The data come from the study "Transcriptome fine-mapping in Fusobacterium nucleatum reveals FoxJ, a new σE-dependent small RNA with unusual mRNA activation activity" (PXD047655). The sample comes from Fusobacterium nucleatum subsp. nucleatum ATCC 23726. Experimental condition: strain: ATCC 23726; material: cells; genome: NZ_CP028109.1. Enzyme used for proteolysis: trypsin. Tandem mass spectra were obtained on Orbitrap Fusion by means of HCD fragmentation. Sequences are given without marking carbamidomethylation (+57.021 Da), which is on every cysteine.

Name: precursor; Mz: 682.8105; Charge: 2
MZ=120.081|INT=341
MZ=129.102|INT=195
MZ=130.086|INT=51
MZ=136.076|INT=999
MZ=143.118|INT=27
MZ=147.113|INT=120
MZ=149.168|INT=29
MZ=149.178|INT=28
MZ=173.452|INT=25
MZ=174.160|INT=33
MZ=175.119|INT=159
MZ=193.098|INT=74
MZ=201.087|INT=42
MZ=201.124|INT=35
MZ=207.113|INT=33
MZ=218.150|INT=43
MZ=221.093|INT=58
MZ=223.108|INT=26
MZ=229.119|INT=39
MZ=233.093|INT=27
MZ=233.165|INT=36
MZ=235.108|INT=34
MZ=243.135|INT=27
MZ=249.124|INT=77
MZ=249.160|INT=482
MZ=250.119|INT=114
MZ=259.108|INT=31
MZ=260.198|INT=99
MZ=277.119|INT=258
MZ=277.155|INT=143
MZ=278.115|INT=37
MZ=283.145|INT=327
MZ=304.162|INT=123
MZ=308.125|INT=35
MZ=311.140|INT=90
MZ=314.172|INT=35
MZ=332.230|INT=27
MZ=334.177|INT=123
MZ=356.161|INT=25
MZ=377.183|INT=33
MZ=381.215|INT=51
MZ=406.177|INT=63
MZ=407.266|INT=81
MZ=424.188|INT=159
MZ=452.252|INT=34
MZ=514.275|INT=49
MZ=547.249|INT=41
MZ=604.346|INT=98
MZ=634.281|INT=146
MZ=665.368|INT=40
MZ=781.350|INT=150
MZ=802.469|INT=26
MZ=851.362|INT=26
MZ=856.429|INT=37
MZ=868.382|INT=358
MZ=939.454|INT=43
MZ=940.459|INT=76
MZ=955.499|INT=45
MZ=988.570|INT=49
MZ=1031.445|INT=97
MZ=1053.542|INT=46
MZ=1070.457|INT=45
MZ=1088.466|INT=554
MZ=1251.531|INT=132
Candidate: IYGYSFSNEER - 99%
Mods: none
Chemical formula: C61H85N15O21
Calculated monoisotopic mass: 1363.6044 Da
Share of listed intensity explained: 59%
Backbone bonds with an ion: 9 of 10
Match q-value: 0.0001
Source protein: Threonine--tRNA ligase (thrS, Q8RFS6)
Position in protein: 199-209
Precursor neutral mass: 1363.606 Da
Order not shown by the fragments: N8-E9
Explained peaks:
Imm-F	120.081
Imm-Y	136.076
y1	175.119
int. YG-CO	193.098
int. SF-CO	207.113
int. YG	221.093
int. SF	235.108
a2	249.160
b2	277.155
y2	304.162
int. GYS	308.125
b3	334.177
y4	547.249
y5	634.281
y6	781.350
y7-NH3	851.362
y7	868.382
y8	1031.445
y9-H2O	1070.457
y9	1088.466
y10	1251.531